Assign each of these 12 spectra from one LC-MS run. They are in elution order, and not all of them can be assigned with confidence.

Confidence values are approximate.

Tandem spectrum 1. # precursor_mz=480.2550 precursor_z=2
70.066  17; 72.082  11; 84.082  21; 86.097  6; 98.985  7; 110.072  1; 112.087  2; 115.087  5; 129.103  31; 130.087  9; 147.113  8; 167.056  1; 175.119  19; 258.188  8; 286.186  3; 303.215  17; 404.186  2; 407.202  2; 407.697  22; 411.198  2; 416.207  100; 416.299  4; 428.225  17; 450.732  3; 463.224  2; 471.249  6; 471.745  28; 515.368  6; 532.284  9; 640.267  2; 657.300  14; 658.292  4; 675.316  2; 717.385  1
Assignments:
147.113: y1
303.215: y2
532.284: y4
428.225: b4
657.300: b6
407.202: b7++
129.103: y1-H2O
130.087: y1-NH3
286.186: y2-NH3
411.198: b4-NH3
640.267: b6-NH3
471.249: precursor-H2O++
471.745: precursor-NH3++
72.082: Imm-V
84.082: Imm-K-NH3
112.087: Imm-R-NH3
Rank 1: RGVDNDRK (65%)
Measured neutral mass: 958.495 Da

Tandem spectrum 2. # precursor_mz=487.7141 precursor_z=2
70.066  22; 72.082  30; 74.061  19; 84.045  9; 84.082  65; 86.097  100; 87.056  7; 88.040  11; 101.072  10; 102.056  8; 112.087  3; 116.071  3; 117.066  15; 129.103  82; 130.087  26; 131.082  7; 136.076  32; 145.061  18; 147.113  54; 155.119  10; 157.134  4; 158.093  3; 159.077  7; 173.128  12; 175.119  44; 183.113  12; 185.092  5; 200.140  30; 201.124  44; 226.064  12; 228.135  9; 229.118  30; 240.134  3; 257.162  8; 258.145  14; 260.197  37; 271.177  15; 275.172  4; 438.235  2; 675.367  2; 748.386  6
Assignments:
147.113: y1
275.172: y2
438.235: y3
145.061: b2
129.103: y1-H2O
130.087: y1-NH3
257.162: y2-H2O
258.145: y2-NH3
117.066: a2
84.045: Imm-Q-NH3
84.082: Imm-K-NH3
87.056: Imm-N
88.040: Imm-D
101.072: Imm-Q
136.076: Imm-Y
Rank 1: SGDNYYQK (65%)
Measured neutral mass: 973.414 Da

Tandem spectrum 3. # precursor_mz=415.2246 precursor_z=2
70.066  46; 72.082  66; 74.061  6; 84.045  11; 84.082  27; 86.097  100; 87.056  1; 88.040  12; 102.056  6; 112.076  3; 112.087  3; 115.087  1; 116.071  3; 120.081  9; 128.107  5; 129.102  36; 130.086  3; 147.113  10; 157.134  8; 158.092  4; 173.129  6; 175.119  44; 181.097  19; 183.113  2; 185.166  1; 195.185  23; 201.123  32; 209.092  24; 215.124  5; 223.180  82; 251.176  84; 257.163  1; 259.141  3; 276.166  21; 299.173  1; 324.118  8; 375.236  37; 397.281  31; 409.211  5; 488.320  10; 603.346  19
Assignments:
175.119: y1
276.166: y2
375.236: y3
488.320: y4
603.346: y5
158.092: y1-NH3
259.141: y2-NH3
209.092: b2-H2O
324.118: b3-H2O
102.056: a1
173.129: VT-CO internal
183.113: VT-H2O internal
201.123: VT internal
70.066: Imm-P
72.082: Imm-V
74.061: Imm-T
84.045: Imm-E-H2O
86.097: Imm-L/I
88.040: Imm-D
112.087: Imm-R-NH3
Rank 1: EPDIVTR (95%)
Molecular formula: C35H60N10O13
Backbone bonds with an ion: 5 of 6
Measured neutral mass: 828.435 Da

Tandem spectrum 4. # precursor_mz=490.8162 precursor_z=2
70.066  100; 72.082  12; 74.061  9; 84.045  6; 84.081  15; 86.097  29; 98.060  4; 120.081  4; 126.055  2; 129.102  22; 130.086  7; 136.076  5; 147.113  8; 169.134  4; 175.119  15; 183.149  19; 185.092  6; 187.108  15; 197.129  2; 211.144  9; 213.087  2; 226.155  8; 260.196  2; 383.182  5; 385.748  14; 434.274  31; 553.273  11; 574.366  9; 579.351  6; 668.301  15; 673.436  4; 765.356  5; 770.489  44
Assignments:
175.119: y1
574.366: y5
673.436: y6
770.489: y7
385.748: y7++
434.274: y8++
211.144: b2
183.149: a2
169.134: PV-CO internal
197.129: PV internal
70.066: Imm-P
72.082: Imm-V
74.061: Imm-T
84.081: Imm-K-NH3
86.097: Imm-L/I
Rank 1: LPPVGTLKR (90%)
Molecular formula: C45H81N13O11
Backbone bonds with an ion: 5 of 8
Measured neutral mass: 979.618 Da

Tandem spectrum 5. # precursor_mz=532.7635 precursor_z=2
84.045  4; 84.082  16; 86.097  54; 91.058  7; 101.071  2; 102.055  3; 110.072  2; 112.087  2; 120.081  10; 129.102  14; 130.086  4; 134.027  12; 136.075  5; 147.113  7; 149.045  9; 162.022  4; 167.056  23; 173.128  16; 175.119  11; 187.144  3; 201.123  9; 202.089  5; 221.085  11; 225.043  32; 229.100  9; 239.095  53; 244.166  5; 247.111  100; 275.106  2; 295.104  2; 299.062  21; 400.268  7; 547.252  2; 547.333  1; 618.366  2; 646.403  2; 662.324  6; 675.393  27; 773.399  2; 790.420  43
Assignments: -
Rank 1: none found
Measured neutral mass: 1063.512 Da

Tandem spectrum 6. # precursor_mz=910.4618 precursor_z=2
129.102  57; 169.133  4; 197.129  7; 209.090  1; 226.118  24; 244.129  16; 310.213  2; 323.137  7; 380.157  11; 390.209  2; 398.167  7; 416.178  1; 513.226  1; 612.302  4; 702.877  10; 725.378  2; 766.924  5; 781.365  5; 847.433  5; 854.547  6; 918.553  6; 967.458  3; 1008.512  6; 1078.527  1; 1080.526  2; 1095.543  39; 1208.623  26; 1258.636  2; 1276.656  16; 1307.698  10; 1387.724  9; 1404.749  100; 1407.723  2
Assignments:
1008.512: y8
1095.543: y9
1208.623: y10
1307.698: y11
1404.749: y12
702.877: y12++
766.924: y13++
416.178: b4
513.226: b5
612.302: b6
725.378: b7
129.102: y1-H2O
1078.527: y9-NH3
1387.724: y12-NH3
398.167: b4-H2O
169.133: PV-CO internal
197.129: PV internal
244.129: DK internal
310.213: PVI internal
Rank 1: GDDKPVISVQYRGEEK (90%)
Molecular formula: C78H126N22O28
Backbone bonds with an ion: 6 of 15
Measured neutral mass: 1818.909 Da

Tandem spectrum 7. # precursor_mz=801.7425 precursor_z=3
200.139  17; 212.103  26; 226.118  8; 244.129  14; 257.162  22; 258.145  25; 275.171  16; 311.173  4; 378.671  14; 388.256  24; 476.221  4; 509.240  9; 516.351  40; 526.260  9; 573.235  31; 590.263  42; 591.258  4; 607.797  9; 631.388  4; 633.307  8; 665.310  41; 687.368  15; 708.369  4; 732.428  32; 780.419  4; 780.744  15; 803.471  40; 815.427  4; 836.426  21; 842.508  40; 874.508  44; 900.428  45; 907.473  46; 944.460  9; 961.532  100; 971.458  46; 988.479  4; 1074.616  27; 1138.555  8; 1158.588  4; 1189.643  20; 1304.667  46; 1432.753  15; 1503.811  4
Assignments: -
Rank 1: unknown
Measured neutral mass: 2402.206 Da

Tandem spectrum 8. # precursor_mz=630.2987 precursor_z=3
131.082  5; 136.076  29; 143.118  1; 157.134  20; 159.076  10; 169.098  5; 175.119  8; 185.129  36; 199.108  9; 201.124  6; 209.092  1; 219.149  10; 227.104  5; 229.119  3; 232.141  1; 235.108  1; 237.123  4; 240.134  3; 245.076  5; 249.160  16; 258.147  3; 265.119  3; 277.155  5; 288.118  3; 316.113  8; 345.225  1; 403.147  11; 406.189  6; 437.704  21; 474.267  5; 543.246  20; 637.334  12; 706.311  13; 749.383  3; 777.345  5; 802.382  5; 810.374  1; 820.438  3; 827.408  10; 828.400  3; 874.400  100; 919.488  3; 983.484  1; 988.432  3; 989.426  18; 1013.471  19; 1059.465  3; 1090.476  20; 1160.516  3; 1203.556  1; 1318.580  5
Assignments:
175.119: y1
406.189: y3
543.246: y4
706.311: y5
777.345: y6
874.400: y7
437.704: y7++
989.426: y8
1090.476: y9
1203.556: y10
1318.580: y11
185.129: b2
157.134: a2
131.082: SA-CO internal
159.076: SA internal
169.098: PA internal
201.124: DL-CO internal
229.119: DL internal
235.108: AY internal
240.134: AVS-H2O internal
245.076: ED internal
258.147: AVS internal
288.118: SAE internal
316.113: AED internal
403.147: SAED internal
136.076: Imm-Y
Rank 1: IAVSAEDLTDPAYHC(cam)AR (99%)
Molecular formula: C80H125N23O28S
Backbone bonds with an ion: 11 of 16
Measured neutral mass: 1887.874 Da

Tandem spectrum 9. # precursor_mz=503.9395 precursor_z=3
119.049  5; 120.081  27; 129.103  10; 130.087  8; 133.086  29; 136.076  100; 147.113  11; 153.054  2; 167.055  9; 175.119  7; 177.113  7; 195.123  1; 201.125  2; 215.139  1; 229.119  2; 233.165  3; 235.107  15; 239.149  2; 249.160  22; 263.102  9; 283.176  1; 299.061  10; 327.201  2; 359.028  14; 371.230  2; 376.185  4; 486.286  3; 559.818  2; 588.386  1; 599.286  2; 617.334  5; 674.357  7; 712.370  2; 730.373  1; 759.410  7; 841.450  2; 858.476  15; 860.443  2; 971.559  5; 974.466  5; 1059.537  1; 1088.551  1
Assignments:
147.113: y1
759.410: y6
858.476: y7
971.559: y8
486.286: y8++
559.818: y9++
617.334: y10++
129.103: y1-H2O
130.087: y1-NH3
841.450: y7-NH3
249.160: a2
201.125: LD-CO internal
229.119: LD internal
235.107: DF-CO internal
263.102: DF internal
327.201: IVN internal
376.185: LDF internal
120.081: Imm-F
136.076: Imm-Y
Rank 1: YLDFIVNRDNIK (98%)
Molecular formula: C69H108N18O20
Backbone bonds with an ion: 6 of 11
Measured neutral mass: 1508.797 Da

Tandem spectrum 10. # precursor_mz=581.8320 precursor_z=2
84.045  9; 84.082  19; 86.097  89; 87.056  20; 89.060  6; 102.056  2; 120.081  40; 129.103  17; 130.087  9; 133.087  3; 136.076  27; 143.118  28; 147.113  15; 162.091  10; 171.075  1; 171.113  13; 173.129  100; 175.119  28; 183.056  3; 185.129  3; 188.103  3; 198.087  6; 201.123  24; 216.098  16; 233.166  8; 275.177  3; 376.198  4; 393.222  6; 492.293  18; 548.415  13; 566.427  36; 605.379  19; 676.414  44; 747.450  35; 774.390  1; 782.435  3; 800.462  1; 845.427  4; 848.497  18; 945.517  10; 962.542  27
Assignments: -
Rank 1: no peptide assigned
Measured neutral mass: 1161.649 Da

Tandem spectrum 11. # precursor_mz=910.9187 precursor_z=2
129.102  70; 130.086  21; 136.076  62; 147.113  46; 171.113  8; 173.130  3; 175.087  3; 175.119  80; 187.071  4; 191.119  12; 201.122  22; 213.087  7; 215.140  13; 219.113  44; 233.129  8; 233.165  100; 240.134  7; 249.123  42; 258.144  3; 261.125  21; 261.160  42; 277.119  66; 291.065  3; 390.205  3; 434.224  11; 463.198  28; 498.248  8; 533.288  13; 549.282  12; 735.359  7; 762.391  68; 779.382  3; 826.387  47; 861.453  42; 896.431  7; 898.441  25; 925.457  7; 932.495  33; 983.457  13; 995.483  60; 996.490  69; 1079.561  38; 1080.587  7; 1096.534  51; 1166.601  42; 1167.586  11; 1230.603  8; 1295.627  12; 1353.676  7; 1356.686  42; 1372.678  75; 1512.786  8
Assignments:
175.119: y1
826.387: y7
925.457: y8
996.490: y9
1230.603: y11
219.113: b2
762.391: y7-CH4SO
861.453: y8-CH4SO
932.495: y9-CH4SO
1079.561: y10-CH4SO
1166.601: y11-CH4SO
191.119: a2
Rank 1: FAADGESFAVGSFM(ox)NVR (90%)
Molecular formula: C80H117N21O26S
Backbone bonds with an ion: 6 of 16
Measured neutral mass: 1819.823 Da

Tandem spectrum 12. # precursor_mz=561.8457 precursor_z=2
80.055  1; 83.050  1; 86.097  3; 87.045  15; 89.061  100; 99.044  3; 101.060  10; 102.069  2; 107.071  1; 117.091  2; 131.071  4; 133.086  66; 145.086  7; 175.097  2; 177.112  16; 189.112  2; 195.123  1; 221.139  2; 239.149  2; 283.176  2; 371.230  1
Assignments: -
Rank 1: unknown
Measured neutral mass: 1121.677 Da

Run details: The sample was sourced from Leishmania mexicana MHOM/GT/2001/U1103. The study defines the protein composition of the Leishmania mexicana promastigote flagellum. Promastigotes were deflagellated by calcium shock and mechanical shearing; isolated flagella and deflagellated cell bodies were each split into detergent-soluble and detergent-insoluble fractions, and the four fractions were compared by label-free spectral index quantitation (SINQ) to find proteins enriched in each. Recorded for this sample: run type: fraction series; time: promastigote stage; material: deflagellated cell bodies; extract: detergent-soluble (1% octylglucoside supernatant); fraction: gel slice 3. Proteolytic enzyme: trypsin. Source instrument: Q Exactive.